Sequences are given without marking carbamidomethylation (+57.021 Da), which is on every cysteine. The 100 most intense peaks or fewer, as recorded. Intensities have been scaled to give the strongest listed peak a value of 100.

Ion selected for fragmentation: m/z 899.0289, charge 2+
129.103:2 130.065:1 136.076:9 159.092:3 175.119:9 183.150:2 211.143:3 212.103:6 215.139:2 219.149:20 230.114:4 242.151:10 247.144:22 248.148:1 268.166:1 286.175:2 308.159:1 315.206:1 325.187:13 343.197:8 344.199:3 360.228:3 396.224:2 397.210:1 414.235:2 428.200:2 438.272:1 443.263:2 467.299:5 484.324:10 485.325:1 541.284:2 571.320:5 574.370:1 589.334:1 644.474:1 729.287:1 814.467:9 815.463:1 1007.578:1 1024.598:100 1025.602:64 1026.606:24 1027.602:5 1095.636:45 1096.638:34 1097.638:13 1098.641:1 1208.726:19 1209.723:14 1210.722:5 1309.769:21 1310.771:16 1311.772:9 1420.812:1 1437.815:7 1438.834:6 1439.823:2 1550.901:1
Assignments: 175.119 (y_1); 484.324 (y_4); 814.467 (y_7); 1024.598 (y_9); 1095.636 (y_10); 1208.726 (y_11); 1309.769 (y_12); 1437.815 (y_13); 1550.901 (y_14); 247.144 (b_2); 360.228 (b_3); 589.334 (b_5); 467.299 (y_4-17); 1007.578 (y_9-17); 1420.812 (y_13-17); 571.320 (b_5-18); 219.149 (a_2); 183.150 (internal PL-28); 211.143 (internal PL); 212.103 (internal QT-18); 215.139 (internal TL); 230.114 (internal QT); 242.151 (internal IQ); 268.166 (internal PLG); 286.175 (internal TLA); 325.187 (internal IQT-18); 343.197 (internal IQT); 414.235 (internal QTLA); 428.200 (internal PLGC); 541.284 (internal PLGCL); 248.148 (b_2 iso1); 344.199 (internal IQT iso1); 485.325 (y_4 iso1); 1025.602 (y_9 iso1); 1026.606 (y_9 iso2); 1027.602 (y_9 iso3); 1096.638 (y_10 iso1); 1097.638 (y_10 iso2); 1098.641 (y_10 iso3); 1209.723 (y_11 iso1); 1210.722 (y_11 iso2); 1310.771 (y_12 iso1); 1311.772 (y_12 iso2)
Assignment: FVIQTLAPLGCLPIVR
Conf.: firm, 99%
Competing matches: n/a
Calculated mass: 1796.0382 Da; Mass error: +2.8 ppm; Order taken from the database: F1-V2, P8-L9, G10-L12, P13-V15

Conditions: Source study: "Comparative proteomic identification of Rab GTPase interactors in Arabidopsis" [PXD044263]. Organism(s): Arabidopsis thaliana. Sample details: strain: Col-0; material: roots; treatment: naphthyl acetic acid; dose: 5 µM; time: 3 days after treatment (17 days growth); medium: 0.3x Murashige and Skoog, 1% sucrose, liquid; extract: anti-GFP co-immunoprecipitation of crosslinked microsomes. Proteins were cut into peptides with trypsin. Recorded on Q Exactive.